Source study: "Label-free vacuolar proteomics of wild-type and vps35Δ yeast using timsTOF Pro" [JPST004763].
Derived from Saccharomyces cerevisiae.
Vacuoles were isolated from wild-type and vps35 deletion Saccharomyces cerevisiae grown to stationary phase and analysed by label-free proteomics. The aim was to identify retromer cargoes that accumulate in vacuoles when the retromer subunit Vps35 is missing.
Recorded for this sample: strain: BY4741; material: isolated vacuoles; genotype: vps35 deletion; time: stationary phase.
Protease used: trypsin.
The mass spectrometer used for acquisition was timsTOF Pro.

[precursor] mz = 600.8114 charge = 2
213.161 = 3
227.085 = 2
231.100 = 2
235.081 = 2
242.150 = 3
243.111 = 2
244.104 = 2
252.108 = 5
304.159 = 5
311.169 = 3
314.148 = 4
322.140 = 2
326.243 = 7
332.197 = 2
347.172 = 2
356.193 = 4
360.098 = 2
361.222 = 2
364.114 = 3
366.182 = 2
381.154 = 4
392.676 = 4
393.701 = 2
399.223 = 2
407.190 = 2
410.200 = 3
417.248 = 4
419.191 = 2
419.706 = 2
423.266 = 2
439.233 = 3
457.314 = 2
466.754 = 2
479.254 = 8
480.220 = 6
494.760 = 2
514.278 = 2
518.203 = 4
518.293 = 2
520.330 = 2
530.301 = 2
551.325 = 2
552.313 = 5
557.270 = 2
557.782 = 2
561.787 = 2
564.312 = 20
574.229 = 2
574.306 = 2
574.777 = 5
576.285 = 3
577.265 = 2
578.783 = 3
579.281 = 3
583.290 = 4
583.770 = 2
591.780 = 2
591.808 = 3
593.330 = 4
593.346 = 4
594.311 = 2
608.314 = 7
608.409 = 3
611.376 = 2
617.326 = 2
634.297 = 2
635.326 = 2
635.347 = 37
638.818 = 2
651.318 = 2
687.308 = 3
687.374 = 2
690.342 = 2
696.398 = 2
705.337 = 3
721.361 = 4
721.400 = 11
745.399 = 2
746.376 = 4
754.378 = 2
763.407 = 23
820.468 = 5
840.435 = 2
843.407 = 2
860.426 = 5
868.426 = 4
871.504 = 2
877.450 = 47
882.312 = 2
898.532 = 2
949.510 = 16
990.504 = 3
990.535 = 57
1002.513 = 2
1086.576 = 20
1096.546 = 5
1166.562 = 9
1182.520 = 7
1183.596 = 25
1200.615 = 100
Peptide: NHEVLGAFWK (very likely)
Mods: none | Elemental formula: C57H81N15O14 | Monoisotopic mass: 1199.6087 Da | Precursor mass error: -0.4 ppm | Bonds covered: 7 of 9 | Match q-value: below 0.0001 | Organism: Saccharomyces cerevisiae | Order not shown by the fragments: G6-A7, W9-K10
What each peak is: 235.08 b_2-NH3, 252.11 b_2, 381.15 b_3, 480.22 b_4, 591.81 prec-H2O++, 608.31 y_5, 721.36 b_7, 721.40 y_6, 820.47 y_7, 840.44 a_8, 868.43 b_8, 949.51 y_8, 1086.58 y_9, 1200.62 prec